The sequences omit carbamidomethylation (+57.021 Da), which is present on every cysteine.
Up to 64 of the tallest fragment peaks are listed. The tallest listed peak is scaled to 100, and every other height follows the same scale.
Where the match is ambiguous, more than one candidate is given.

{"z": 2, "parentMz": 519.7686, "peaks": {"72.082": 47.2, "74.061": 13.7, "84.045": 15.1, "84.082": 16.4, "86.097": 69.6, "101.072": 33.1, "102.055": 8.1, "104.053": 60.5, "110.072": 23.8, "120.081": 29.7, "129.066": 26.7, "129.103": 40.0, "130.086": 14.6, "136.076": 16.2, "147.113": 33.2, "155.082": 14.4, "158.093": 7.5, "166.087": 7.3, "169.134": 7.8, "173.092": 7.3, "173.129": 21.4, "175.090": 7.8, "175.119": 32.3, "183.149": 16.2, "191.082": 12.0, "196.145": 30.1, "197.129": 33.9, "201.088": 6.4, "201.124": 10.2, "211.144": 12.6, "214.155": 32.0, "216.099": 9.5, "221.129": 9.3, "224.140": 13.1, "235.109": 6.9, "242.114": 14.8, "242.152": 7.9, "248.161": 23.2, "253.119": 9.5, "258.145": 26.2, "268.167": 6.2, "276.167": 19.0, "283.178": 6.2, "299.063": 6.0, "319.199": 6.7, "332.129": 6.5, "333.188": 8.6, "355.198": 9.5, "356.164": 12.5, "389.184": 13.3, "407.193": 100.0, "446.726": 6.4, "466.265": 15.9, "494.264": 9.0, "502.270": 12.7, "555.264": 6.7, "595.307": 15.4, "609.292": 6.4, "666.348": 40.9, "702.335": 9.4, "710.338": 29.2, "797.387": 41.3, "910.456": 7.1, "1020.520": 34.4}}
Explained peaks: 147.113 -> y1, 248.161 -> y2, 319.199 -> y3, 466.265 -> y4, 595.307 -> y5, 666.348 -> y6, 797.387 -> y7, 242.152 -> b2, 129.103 -> y1-H2O, 130.086 -> y1-NH3, 446.726 -> y8-H2O++, 224.140 -> b2-H2O, 356.164 -> b3-NH3, 555.264 -> b5-H2O, 702.335 -> b6-H2O, 101.072 -> a1, 214.155 -> a2, 332.129 -> int. MAE, 74.061 -> T immonium, 84.045 -> E-H2O immonium, 84.082 -> K-NH3 immonium, 86.097 -> L/I immonium, 102.055 -> E immonium, 104.053 -> M immonium, 120.081 -> F immonium
Sequences that fit:
  QIMAEFATK: very strong, 99%
PTMs: none
Chemical formula: C46H75N11O14S
Precursor error: +1.0 ppm
Share of listed intensity explained: 46%
Bond coverage: 7 of 8
Protein match: Small ribosomal subunit protein uS15 (rpsO, A0ABY3YX42)
Position in protein: 10-18
Protein's organism: Streptomyces rimosus

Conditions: The material is from Streptomyces rimosus subsp. rimosus. Cleaved with trypsin. MS used: Q Exactive HF. Note that fragments of known charge are reported as if singly charged.